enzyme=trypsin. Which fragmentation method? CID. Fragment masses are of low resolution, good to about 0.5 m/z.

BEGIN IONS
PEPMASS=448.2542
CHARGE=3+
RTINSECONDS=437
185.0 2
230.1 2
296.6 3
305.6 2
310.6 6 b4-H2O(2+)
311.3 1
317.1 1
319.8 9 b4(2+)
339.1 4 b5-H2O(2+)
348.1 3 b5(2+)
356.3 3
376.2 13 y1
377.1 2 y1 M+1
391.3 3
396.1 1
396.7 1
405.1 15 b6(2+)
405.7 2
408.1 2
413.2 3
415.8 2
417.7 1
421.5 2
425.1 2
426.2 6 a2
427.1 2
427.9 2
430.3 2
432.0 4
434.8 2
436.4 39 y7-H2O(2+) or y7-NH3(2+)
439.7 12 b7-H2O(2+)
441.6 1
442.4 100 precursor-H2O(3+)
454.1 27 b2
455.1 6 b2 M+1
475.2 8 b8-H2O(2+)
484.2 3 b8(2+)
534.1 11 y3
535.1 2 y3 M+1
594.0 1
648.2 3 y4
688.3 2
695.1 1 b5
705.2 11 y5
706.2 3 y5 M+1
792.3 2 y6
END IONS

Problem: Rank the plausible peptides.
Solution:
1. [TMT6plex]-SHPSGNSAK[TMT6plex], firm